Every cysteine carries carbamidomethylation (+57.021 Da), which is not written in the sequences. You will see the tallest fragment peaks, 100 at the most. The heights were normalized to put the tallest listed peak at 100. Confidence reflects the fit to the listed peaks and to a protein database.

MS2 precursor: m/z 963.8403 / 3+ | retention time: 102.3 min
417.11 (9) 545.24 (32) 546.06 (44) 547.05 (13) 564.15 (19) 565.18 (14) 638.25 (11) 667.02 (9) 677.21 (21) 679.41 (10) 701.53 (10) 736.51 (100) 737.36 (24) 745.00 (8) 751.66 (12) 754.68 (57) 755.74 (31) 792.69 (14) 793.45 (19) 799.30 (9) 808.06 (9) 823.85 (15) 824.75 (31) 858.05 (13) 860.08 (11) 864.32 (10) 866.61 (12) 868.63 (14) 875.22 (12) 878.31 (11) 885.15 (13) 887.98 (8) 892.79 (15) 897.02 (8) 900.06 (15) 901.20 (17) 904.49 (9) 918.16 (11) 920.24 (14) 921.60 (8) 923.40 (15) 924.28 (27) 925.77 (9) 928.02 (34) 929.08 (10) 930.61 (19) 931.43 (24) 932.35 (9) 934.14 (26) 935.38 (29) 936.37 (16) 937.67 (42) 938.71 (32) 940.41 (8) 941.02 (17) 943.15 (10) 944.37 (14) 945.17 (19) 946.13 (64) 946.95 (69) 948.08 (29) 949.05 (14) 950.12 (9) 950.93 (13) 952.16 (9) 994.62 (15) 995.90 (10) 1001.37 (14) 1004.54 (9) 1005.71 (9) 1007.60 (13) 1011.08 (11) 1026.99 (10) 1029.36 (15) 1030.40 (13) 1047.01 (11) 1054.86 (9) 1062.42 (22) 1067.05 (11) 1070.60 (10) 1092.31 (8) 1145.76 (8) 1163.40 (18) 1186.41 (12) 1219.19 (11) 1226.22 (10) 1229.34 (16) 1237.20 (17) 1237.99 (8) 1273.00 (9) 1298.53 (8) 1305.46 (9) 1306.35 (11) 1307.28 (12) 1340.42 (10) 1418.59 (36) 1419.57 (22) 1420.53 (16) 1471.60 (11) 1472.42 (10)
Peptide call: LTPQSLELFEFLPQAIQEQLM(+15.99)LER (fairly confident, 90%)
Precursor mass error: -0.1 ppm
Intensity explained: 20%
Bonds covered: 9 of 23
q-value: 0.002
Neutral mass: 2888.499 Da
Ions assigned:
* 417.11 = y3+
* 564.15 = y4+
* 677.21 = y5+
* 1062.42 = y8+
* 1471.60 = y12+
* 736.51 = y12++
* 866.61 = y14++
* 1004.54 = y16++
* 1029.36 = b9+
* 1305.46 = b11+
* 1418.59 = b12+
* 1163.40 = b20++
* 1237.20 = b21++
* 864.32 = b8-H2O+
* 1419.57 = b12+ iso1
* 1472.42 = y12+ iso1

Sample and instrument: Enzyme used for proteolysis: trypsin. The data were collected using CID fragmentation. MS2 resolution: low (0.5 m/z tolerance).